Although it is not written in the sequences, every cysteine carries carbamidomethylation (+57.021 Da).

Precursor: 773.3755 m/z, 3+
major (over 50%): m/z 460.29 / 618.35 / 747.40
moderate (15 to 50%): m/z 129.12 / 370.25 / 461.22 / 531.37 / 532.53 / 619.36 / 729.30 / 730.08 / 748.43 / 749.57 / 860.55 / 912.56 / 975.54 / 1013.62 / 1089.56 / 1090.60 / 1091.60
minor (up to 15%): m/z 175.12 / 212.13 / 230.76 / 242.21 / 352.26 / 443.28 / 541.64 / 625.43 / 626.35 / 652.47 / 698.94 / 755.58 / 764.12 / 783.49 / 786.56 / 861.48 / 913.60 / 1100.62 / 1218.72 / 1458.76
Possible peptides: {"KLQPASGTETSQDDLESAPSTR": 0.99}
PTMs: none
Chemical formula: C94H156N28O40
Error: +0.6 ppm
Explained intensity: 83%
Bonds covered: 15 of 21
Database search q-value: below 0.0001
From protein: Uncharacterized protein (TGME49_257370, A0A125YUP8)
Location: 1016-1037
Residues the ladder does not order: K1-L2, P4-S6, G7-T8, P19-T21
Labelled peaks: y_6 (618.35); y_4 (460.29); y_7 (747.40); b_3 (370.25); y_10 (1090.60); y_9 (975.54); y_5 (531.37); y_7 iso1 (748.43); y_10 iso1 (1091.60); y_8 (860.55); y_6 iso1 (619.36); b_10 (1013.62); b_9 (912.56); b_14++ (730.08); y_4 iso1 (461.22); y_1 (175.12); a_8 (755.58); b_9 iso1 (913.60); b_14 (1458.76); b_11 (1100.62); b_2 (242.21); y_4++ (230.76); y_11 (1218.72); b_3-H2O (352.26); y_8 iso1 (861.48); b_8 (783.49); b_15++ (786.56); y_4-NH3 (443.28); b_6 (625.43)

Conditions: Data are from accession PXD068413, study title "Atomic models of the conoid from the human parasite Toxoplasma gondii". Taxon: Toxoplasma gondii. Cleaved with trypsin. Data acquired on Orbitrap Eclipse. Fragment masses are of low resolution, good to about 0.5 m/z.